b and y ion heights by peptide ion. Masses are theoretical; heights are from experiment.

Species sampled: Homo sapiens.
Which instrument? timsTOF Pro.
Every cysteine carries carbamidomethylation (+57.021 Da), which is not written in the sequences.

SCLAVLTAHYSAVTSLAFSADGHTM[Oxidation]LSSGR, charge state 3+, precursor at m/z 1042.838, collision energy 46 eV
248.070 / 86 b2+
361.154 / 58 b3+
406.204 / 38 y4+
432.191 / 55 b4+
481.230 / 41 y9++
519.289 / 49 y5+
531.260 / 88 b5+
574.262 / 83 y11++
644.344 / 44 b6+
666.324 / 34 y6+
687.348 / 41 b13++
691.312 / 41 y13++
726.830 / 48 y14++
737.872 / 28 b14++
745.391 / 32 b7+
767.372 / 44 y7+
816.428 / 58 b8+
873.448 / 50 b17++
877.412 / 100 y17++
946.982 / 18 b18++
961.452 / 43 y9+
962.465 / 9 y19++
990.498 / 31 b19++
1005.981 / 12 y20++
1076.479 / 58 y10+
1087.513 / 47 y21++
1116.551 / 21 b10+
1147.516 / 8 y11+
1156.042 / 43 y22++
1234.548 / 34 y12+
1242.085 / 22 y24++
1274.620 / 33 b12+
1298.627 / 34 y25++
1381.616 / 61 y13+
1383.679 / 45 y27++
1440.221 / 27 y28++
1452.654 / 17 y14+

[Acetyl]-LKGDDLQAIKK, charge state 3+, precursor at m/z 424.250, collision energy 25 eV
228.626 / 30 b4++
275.208 / 23 y2+
341.218 / 15 b3+
350.739 / 22 y6++
388.292 / 17 y3+
408.253 / 18 y7++
456.245 / 23 b4+
459.329 / 51 y4+
465.766 / 32 y8++
494.277 / 39 y9++
558.325 / 17 y10++
562.819 / 21 b10++
571.272 / 100 b5+
587.388 / 37 y5+
684.356 / 10 b6+
700.472 / 3 y6+
815.499 / 25 y7+
883.452 / 4 b8+
930.525 / 12 y8+
987.547 / 4 y9+

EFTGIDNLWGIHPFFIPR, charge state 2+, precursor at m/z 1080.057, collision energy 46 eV
272.172 / 30 y2+
385.256 / 56 y3+
532.324 / 30 y4+
679.393 / 64 y5+
776.445 / 93 y6+
777.341 / 32 b7+
890.425 / 87 b8+
913.504 / 37 y7+
1076.505 / 27 b9+
1083.610 / 63 y9+
1133.526 / 31 b10+
1246.610 / 100 b11+
1269.689 / 40 y10+
1383.669 / 27 b12+

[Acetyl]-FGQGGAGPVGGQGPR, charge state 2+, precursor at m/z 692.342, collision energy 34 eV
247.108 / 7 b2+
329.193 / 34 y3+
375.166 / 32 b3+
432.188 / 30 b4+
457.252 / 45 y4+
489.209 / 58 b5+
514.273 / 20 y5+
560.246 / 31 b6+
571.295 / 100 y6+
617.268 / 21 b7+
670.363 / 41 y7+
767.416 / 40 y8+
813.389 / 26 b9+
824.437 / 54 y9+
895.474 / 22 y10+
952.496 / 23 y11+
1009.517 / 22 y12+
1137.576 / 14 y13+
1194.597 / 20 y14+

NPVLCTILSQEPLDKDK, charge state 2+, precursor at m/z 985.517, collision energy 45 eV
262.140 / 34 y2+
311.171 / 30 b3+
390.235 / 45 y3+
424.255 / 100 b4+
505.262 / 27 y4+
584.286 / 10 b5+
618.346 / 26 y5+
685.334 / 20 b6+
715.398 / 62 y6+
798.418 / 31 b7+
844.441 / 14 y7+
911.502 / 16 b8+
972.500 / 32 y8+
1059.532 / 16 y9+
1172.616 / 35 y10+
1285.700 / 6 y11+
1386.747 / 34 y12+
1546.778 / 23 y13+

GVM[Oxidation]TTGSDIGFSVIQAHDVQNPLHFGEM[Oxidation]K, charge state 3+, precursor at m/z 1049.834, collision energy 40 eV
304.133 / 76 b3+
405.180 / 13 b4+
506.228 / 64 b5+
563.249 / 31 b6+
627.281 / 75 y5+
650.281 / 69 b7+
764.340 / 40 y6+
765.308 / 39 b8+
878.392 / 12 b9+
940.460 / 71 y16++
974.476 / 54 y8+
1030.491 / 71 b20++
1033.510 / 51 y18++
1087.513 / 49 b21++
1107.044 / 71 y19++
1135.555 / 59 y20++
1136.039 / 78 b22++
1192.581 / 45 b23++
1216.578 / 31 y10+
1249.610 / 91 y22++
1261.111 / 52 b24++
1293.126 / 68 y23++
1321.637 / 53 y24++
1372.161 / 100 y25++
1422.685 / 94 y26++
1567.732 / 32 y13+

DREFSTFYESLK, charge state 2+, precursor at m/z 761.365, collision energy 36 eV
347.229 / 43 y3+
401.178 / 54 b3+
476.271 / 100 y4+
635.278 / 89 b5+
639.335 / 55 y5+
736.326 / 14 b6+
786.403 / 49 y6+
883.394 / 40 b7+
887.451 / 82 y7+
974.483 / 11 y8+
1046.458 / 27 b8+
1262.532 / 69 b10+
1375.616 / 12 b11+

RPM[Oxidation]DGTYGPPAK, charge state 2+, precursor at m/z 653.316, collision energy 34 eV
315.203 / 23 y3+
412.255 / 59 y4+
469.277 / 43 y5+
516.224 / 100 b4+
632.340 / 23 y6+
674.293 / 28 b6+
790.409 / 94 y8+
837.356 / 50 b7+
894.377 / 87 b8+

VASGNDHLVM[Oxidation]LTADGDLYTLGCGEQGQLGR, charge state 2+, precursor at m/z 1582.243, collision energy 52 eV
681.295 / 27 b7+
794.379 / 92 b8+
844.427 / 73 y8+
893.448 / 100 b9+
1061.479 / 77 y10+

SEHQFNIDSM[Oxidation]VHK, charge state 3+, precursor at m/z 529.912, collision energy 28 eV
284.172 / 39 y2+
309.157 / 23 y5++
315.138 / 31 b5++
354.141 / 100 b3+
372.159 / 51 b6++
383.240 / 39 y3+
428.701 / 31 b7++
480.234 / 42 y8++
482.199 / 73 b4+
486.215 / 29 b8++
530.276 / 26 y4+
617.308 / 48 y5+
629.268 / 27 b5+
686.327 / 28 y11++
732.334 / 18 y6+
743.311 / 31 b6+
845.419 / 18 y7+
856.395 / 40 b7+
959.461 / 11 y8+
971.422 / 24 b8+

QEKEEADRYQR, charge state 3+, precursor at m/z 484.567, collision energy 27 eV
303.178 / 46 y2+
311.675 / 47 y4++
386.203 / 25 b3+
404.707 / 32 y6++
466.241 / 20 y3+
469.228 / 32 y7++
515.246 / 31 b4+
533.749 / 100 y8++
597.797 / 39 y9++
639.292 / 25 b10++
662.318 / 36 y10++
737.369 / 24 y5+

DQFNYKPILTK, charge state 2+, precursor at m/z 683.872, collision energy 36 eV
244.093 / 72 b2+
248.160 / 40 y2+
361.245 / 32 y3+
391.161 / 48 b3+
474.329 / 13 y4+
505.204 / 16 b4+
571.381 / 100 y5+
668.267 / 18 b5+
699.476 / 78 y6+
796.362 / 15 b6+
862.540 / 40 y7+
893.415 / 21 b7+
976.583 / 40 y8+
1006.499 / 24 b8+
1119.583 / 18 b9+
1123.651 / 8 y9+
1220.631 / 9 b10+

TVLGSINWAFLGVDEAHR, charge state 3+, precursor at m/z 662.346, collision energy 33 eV
312.178 / 70 y2+
314.207 / 38 b3+
383.215 / 47 y3+
512.258 / 56 y4+
522.267 / 59 y9++
627.284 / 85 y5+
650.825 / 77 y11++
707.847 / 42 y12++
726.353 / 61 y6+
764.389 / 50 y13++
783.374 / 100 y7+
871.467 / 21 b8+
892.958 / 73 y16++
896.458 / 12 y8+
1043.527 / 42 y9+
1114.564 / 43 y10+

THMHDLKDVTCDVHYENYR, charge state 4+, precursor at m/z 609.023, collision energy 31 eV
239.114 / 42 b2+
311.624 / 64 b5++
338.182 / 24 y2+
368.166 / 14 b6++
370.154 / 90 b3+
372.669 / 45 y5++
432.213 / 35 b7++
441.199 / 72 y6++
452.225 / 100 y3+
489.727 / 50 b8++
490.733 / 51 y7++
507.213 / 18 b4+
539.261 / 47 b9++
548.246 / 37 y8++
581.268 / 94 y4+
589.785 / 36 b10++
622.240 / 21 b5+
628.262 / 29 y9++
678.786 / 61 y10++
727.314 / 25 b12++
728.320 / 69 y11++
735.324 / 27 b6+
744.331 / 90 y5+
776.848 / 11 b13++
785.833 / 29 y12++
849.881 / 9 y13++
881.390 / 27 y6+
906.423 / 24 y14++
963.936 / 17 y15++
978.446 / 27 b8+
980.458 / 22 y7+
1077.515 / 5 b9+
1095.485 / 15 y8+
1255.516 / 18 y9+
1356.564 / 5 y10+
1570.659 / 12 y12+